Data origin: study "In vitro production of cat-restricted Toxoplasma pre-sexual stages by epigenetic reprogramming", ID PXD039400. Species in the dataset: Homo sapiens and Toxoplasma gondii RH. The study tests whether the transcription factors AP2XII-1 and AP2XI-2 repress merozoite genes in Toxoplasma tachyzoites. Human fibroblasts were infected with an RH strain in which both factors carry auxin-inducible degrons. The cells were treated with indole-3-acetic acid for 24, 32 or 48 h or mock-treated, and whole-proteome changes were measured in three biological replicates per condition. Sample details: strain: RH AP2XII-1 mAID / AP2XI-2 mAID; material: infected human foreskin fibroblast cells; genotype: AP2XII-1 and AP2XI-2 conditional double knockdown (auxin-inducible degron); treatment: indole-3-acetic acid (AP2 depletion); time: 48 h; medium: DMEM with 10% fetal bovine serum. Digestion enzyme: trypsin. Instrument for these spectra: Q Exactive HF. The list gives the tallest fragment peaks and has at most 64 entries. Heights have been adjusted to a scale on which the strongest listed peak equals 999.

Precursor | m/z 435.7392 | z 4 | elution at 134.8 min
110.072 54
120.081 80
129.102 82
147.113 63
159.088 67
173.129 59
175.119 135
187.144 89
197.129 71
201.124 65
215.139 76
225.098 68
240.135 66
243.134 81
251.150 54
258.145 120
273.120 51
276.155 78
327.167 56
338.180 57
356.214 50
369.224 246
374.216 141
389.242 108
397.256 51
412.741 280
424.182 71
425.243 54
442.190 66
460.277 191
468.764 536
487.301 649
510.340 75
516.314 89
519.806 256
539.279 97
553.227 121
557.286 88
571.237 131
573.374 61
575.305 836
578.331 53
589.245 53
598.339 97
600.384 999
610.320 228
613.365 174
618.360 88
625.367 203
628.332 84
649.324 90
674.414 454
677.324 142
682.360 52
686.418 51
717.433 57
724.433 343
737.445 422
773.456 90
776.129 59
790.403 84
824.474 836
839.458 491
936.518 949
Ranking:
1) EKDSELTLSHLLQAR [near certain]
Chemical formula: C74H126N22O26
Cleavages seen: 9 of 14
Protein: Putative transmembrane protein (BN1205_109110, V4ZDT2)
Stretches of unproven order: E1-K2, D3-E5, T7-L8, Q13-A14
Fragment ions: imm H at 110.07, y1 at 175.12, b2-H2O at 240.14, b2 at 258.15, internal-LSH at 338.18, y6²⁺ at 369.22, y3 at 374.22, y7²⁺ at 412.74, b4-H2O at 442.19, y8-H2O²⁺ at 460.28, y4 at 487.30, y9²⁺ at 519.81, b5-H2O at 571.24, b5 at 589.25, y5 at 600.38, y6 at 737.45, y7 at 824.47